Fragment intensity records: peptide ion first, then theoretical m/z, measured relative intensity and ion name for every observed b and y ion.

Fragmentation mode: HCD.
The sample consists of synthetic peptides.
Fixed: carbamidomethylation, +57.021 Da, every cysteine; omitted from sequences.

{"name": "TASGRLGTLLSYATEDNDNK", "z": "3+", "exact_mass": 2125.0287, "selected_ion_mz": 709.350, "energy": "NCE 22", "m_z": [147.11,173.09,260.12,261.16,372.70,376.18,418.18,429.25,453.69,473.25,485.79,490.23,529.30,535.23,578.74,586.33,605.25,610.84,635.28,643.35,646.35,696.88,734.30,744.40,761.40,818.91,835.34,857.48,875.93,906.38,933.45,933.96,970.57,977.48,990.47,1013.00,1057.60,1069.44,1156.48,1220.66,1269.56,1291.70], "int": [41,267,23,127,27,50,126,248,102,39,361,100,389,227,150,22,289,209,73,28,418,168,399,88,42,29,1000,359,15,779,24,43,267,269,23,21,224,272,349,68,32,38], "assignment": ["y1","b2","b3","y2","b8²⁺","y3","y7²⁺","b9²⁺","y8²⁺","b5","b10²⁺","y4","b11²⁺","y9²⁺","y10²⁺","b6","y5","b12²⁺","y11²⁺","b7","b13²⁺","b14²⁺","y6","b8","b15²⁺","b16²⁺","y7","b9","b17²⁺","y8","b18²⁺","y17²⁺","b10","y18²⁺","b19²⁺","y19²⁺","b11","y9","y10","b12","y11","b13"]}

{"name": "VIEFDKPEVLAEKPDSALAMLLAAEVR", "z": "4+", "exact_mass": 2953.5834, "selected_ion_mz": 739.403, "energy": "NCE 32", "m_z": [175.12,213.16,274.19,342.20,403.23,474.27,545.30,658.39,732.39,771.47,902.51,934.99,973.55,991.53,1027.05,1092.57,1170.64,1241.68,1370.72,1371.72], "int": [188,104,271,96,108,467,1000,833,72,270,147,228,103,227,289,159,124,70,108,88], "assignment": ["y1","b2","y2","b3","y3","y4","y5","y6","b6","y7","y8","b17²⁺","y9","b18²⁺","b19²⁺","b20²⁺","b10","b11","b12","y25²⁺"]}

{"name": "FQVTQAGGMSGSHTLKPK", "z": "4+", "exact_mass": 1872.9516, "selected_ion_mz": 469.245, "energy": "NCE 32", "m_z": [147.11,244.17,276.13,362.23,362.53,372.26,375.20,381.54,434.26,476.25,477.77,485.34,543.29,571.80,586.39,600.31,604.31,635.83,723.45,810.48,867.50,954.54], "int": [248,1000,882,92,32,112,414,30,189,229,926,36,338,405,148,783,370,324,82,42,100,208], "assignment": ["y1","y2","b2","y6²⁺","y10³⁺","y3","b3","y11³⁺","y8²⁺","b4","y9²⁺","y4","y10²⁺","y11²⁺","y5","y12²⁺","b5","y13²⁺","y6","y7","y8","y9"]}

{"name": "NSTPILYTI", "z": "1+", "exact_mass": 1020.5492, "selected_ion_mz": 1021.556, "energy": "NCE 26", "m_z": [202.08,233.15,303.13,396.21,400.18,509.30,513.27,626.35,719.43,789.41,820.48,890.46], "int": [94,79,125,36,43,54,303,371,1000,334,103,150], "assignment": ["b2","y2","b3","y3","b4","y4","b5","b6","y6","b7","y7","b8"]}

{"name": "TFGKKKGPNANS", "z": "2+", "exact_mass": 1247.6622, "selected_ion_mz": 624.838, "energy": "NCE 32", "m_z": [249.12,479.78,500.78,515.30,572.32,574.31,815.44,1000.55], "int": [574,262,835,255,786,563,508,1000], "assignment": ["b2","b9²⁺","y10²⁺","b10²⁺","b11²⁺","y11²⁺","y8","y10"]}

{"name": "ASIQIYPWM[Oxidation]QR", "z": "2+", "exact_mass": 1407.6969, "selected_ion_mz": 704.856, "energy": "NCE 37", "m_z": [159.08,175.12,272.16,303.18,367.18,400.22,448.71,450.21,513.30,636.29,669.34,733.35,896.41,1009.49,1137.55], "int": [69,121,112,89,141,171,16,38,35,53,1000,505,336,136,44], "assignment": ["b2","y1","b3","y2","y5²⁺","b4","y6²⁺","y3","b5","y4","y10²⁺","y5","y6","y7","y8"]}

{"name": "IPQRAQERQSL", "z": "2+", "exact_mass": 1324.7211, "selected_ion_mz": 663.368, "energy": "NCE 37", "m_z": [211.14,219.13,490.28,503.29,554.30,597.82,606.83,760.39,823.44,831.43], "int": [26,50,64,60,42,63,1000,35,53,107], "assignment": ["b2","y2","b8²⁺","y4","b9²⁺","b10²⁺","y10²⁺","y6","b7","y7"]}

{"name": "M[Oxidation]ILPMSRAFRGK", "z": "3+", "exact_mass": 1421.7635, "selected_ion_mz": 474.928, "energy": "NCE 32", "m_z": [147.11,204.13,261.13,360.24,374.21,411.24,471.26,476.76,525.29,578.34,581.83,638.37,689.34], "int": [73,21,93,5,102,49,36,36,1000,31,651,138,9], "assignment": ["y1","y2","b2","y3","b3","y7²⁺","b4","y8²⁺","y9²⁺","y5","y10²⁺","y11²⁺","b6"]}

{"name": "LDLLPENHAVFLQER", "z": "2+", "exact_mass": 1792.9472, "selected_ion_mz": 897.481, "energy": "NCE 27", "m_z": [175.12,229.12,304.16,342.20,432.22,455.29,545.30,557.29,670.34,692.37,726.88,783.43,791.44,840.94,862.48,932.48,999.54,1003.52,1102.59,1113.58,1242.62,1339.68,1362.74,1452.76,1619.84], "int": [28,40,6,330,32,44,31,30,1000,85,150,164,66,30,96,18,67,25,33,43,35,615,10,18,8], "assignment": ["y1","b2","y2","b3","y3","b4","y4","y9²⁺","y11²⁺","y5","y12²⁺","y13²⁺","y6","y14²⁺","y7","b8","y8","b9","b10","y9","y10","y11","b12","y12","b14"]}

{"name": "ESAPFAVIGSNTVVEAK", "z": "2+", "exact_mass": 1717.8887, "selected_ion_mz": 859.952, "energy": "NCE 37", "m_z": [147.11,217.08,218.15,288.12,347.19,446.26,509.28,532.24,545.33,603.28,646.38,702.35,760.42,847.45,904.47,1017.56,1116.63,1187.66,1334.73,1431.78], "int": [247,121,540,99,415,940,100,71,268,81,193,45,151,206,1000,896,307,258,68,49], "assignment": ["y1","b2","y2","b3","y3","y4","y10²⁺","b5","y5","b6","y6","b7","y7","y8","y9","y10","y11","y12","y13","y14"]}

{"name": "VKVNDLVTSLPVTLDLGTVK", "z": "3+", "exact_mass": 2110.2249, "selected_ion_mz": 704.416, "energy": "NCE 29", "m_z": [147.11,228.17,246.18,335.20,347.23,384.73,404.25,435.26,441.28,478.77,517.33,521.81,556.31,578.35,583.84,632.36,633.38,669.39,745.45,768.46,846.49,869.51,945.56,956.54,1006.59,1042.61,1069.63,1155.70,1242.73,1343.78], "int": [25,18,15,32,19,54,71,13,10,13,121,569,31,21,14,139,46,153,141,113,542,50,154,243,10,1000,220,16,13,17], "assignment": ["y1","b2","y2","b6²⁺","y3","b7²⁺","y4","b8²⁺","b4","b9²⁺","y5","y10²⁺","b5","y11²⁺","b11²⁺","y6","b12²⁺","b6","y7","b7","y8","b8","y9","b9","y19²⁺","y10","b10","y11","y12","y13"]}

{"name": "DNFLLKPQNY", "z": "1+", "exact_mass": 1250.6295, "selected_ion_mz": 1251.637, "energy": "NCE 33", "m_z": [182.08,230.08,296.12,377.15,424.18,490.23,521.24,603.31,649.33,731.41,762.41,828.46,875.50,956.52,1022.57,1070.56,1136.61], "int": [6,396,13,1000,14,416,182,83,141,4,24,25,4,6,3,6,7], "assignment": ["y1","b2","y2","b3","y3","b4","y4","b5","y5","b6","y6","b7","y7","b8","y8","b9","y9"]}

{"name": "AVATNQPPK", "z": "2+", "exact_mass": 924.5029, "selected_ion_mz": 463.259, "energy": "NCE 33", "m_z": [147.11,171.11,242.15,244.17,341.22,684.37,755.40], "int": [732,554,143,514,1000,197,780], "assignment": ["y1","b2","b3","y2","y3","y6","y7"]}

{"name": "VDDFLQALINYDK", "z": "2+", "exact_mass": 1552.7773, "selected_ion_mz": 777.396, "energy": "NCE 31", "m_z": [147.11,215.10,262.14,330.13,425.20,477.20,482.76,539.25,590.28,652.33,670.35,718.34,765.41,789.38,836.45,902.46,964.51,1015.55,1077.59,1224.66,1339.69,1454.72], "int": [82,234,229,1000,257,210,6,695,105,440,6,31,387,61,691,32,578,9,377,86,75,66], "assignment": ["y1","b2","y2","b3","y3","b4","y8²⁺","y4","b5","y5","y11²⁺","b6","y6","b7","y7","b8","y8","b9","y9","y10","y11","y12"]}